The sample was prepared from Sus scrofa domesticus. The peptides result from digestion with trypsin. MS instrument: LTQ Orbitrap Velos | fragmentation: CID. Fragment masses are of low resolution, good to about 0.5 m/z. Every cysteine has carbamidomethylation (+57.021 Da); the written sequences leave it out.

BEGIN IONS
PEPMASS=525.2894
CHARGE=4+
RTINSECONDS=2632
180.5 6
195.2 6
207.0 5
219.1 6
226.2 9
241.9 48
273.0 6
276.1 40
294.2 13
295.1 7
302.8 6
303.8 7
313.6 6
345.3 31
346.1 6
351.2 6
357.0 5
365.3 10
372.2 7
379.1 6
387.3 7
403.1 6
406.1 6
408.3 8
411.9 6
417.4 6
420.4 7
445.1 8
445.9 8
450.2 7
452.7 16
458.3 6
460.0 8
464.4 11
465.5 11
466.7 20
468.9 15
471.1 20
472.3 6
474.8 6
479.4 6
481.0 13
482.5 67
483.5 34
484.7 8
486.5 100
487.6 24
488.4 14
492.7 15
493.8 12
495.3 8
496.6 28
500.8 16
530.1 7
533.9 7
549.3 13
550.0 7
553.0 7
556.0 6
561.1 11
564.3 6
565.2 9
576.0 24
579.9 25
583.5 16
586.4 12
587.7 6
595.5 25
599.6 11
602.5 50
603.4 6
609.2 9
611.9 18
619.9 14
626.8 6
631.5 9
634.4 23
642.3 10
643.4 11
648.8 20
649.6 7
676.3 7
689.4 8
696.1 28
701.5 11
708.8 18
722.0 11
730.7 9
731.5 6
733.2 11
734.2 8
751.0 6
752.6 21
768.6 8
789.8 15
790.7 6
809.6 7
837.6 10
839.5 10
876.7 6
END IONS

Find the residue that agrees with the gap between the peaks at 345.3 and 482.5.
The interval measures 137.2 and matches histidine (H), residue mass 137.1.

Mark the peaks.
345.3 (y_3 +GLR), 482.5 (y_4 +H), 241.9 (y_4++), 595.5 (y_5 +I), 708.8 (y_6 +L), 837.6 (y_7 +E), 611.9 (y_10++ +TM(ox)H), 733.2 (y_12++ +NK), 789.8 (y_13++ +L), 602.5 (y_16+++ +GGI), 294.2 (b_3 +GVH), 408.3 (b_5 +GG), 634.4 (b_7 +IL), 876.7 (b_9 +NK), 631.5 (b_12++ +TM(ox)H), 696.1 (b_13++ +E), 752.6 (b_14++ +L), 276.1 (b_3-H2O), 464.4 (y_4-H2O or b_13+++)

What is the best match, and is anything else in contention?
GVHGGILNKTM(ox)HELIHGLR
Confidence: confident, 99%

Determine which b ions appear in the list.
b3, b5, b7, b9, b12, b13 and b14.

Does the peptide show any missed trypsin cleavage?
1 altogether: after K9.

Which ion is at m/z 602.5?
m/z 602.5 is due to y_16+++, that is, the last 16 residues (GGILNKTMHELIHGLR), charge 3+.